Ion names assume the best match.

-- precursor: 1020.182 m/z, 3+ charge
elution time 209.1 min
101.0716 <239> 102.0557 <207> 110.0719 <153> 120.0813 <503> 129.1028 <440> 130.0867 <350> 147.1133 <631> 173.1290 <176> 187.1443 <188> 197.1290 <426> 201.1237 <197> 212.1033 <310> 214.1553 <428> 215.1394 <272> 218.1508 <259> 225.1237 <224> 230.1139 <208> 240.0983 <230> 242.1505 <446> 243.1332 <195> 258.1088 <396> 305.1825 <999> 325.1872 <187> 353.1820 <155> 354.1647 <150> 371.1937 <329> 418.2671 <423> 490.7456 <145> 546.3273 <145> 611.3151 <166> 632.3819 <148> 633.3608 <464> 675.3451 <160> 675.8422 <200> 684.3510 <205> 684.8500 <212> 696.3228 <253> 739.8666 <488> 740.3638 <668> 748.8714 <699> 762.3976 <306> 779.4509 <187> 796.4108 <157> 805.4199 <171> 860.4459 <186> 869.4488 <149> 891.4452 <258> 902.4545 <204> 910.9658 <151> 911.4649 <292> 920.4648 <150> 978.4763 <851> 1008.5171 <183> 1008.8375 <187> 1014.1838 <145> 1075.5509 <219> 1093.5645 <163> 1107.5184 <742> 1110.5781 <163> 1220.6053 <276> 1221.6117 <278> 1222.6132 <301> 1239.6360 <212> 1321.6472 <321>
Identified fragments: y1 +K = 147.11, y2 +A = 218.15, y3 +S = 305.18, y4 +I = 418.27, y5 +Q = 546.33, y6 +S = 633.36, y7 +E = 762.40, y8 +E = 891.45, y9 +S = 978.48, y10 +E = 1107.52, y11 +L = 1220.61, y12 +T = 1321.65, b2 +QL = 242.15, b3 +E = 371.19, b10 = 1239.64, b11 2+ +Q = 684.35, b12 2+ +E = 748.87, b13 2+ +I = 805.42, b14 2+ +Q = 869.45, y1-H2O = 129.10, y1-NH3 = 130.09, y2-NH3 = 201.12, b2-NH3 = 225.12, b3-H2O = 353.18, b3-NH3 = 354.16, b6-NH3 = 696.32, b8-NH3 2+ = 490.75, b9-NH3 = 1093.56, b10-NH3 = 1222.61, b10-H2O 2+ = 611.32, b11-H2O 2+ = 675.35, b11-NH3 2+ = 675.84, b12-H2O 2+ = 739.87, b12-NH3 2+ = 740.36, b13-H2O 2+ = 796.41, b14-H2O 2+ = 860.45, b15-H2O 2+ = 910.97, b18-H2O 2+ = 1075.55, a1 = 101.07, a2 = 214.16, p-H2O 3+ = 1014.18, int TL-CO = 187.14, int TL-H2O = 197.13, int QT-H2O = 212.10, int TL = 215.14, int QT = 230.11, int EQ-H2O = 240.10, int LE = 243.13, int EQ = 258.11, immonium E = 102.06, b11 2+ iso1 = 684.85, b15-H2O 2+ iso1 = 911.46, y11 iso1 = 1221.61
Call: QLEDNIQRLEQEIQTLESEESQISAK (0.99)
Modifications: none; Theoretical neutral mass: 3057.5102 Da; Cleavages seen: 18 of 25; Source protein: PALM2-AKAP2 fusion protein (PALM2AKAP2, Q9Y2D5); Observed mass: 3057.524 Da

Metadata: The sample originates from Homo sapiens. Proteolytic enzyme: trypsin. Fragmentation type: HCD.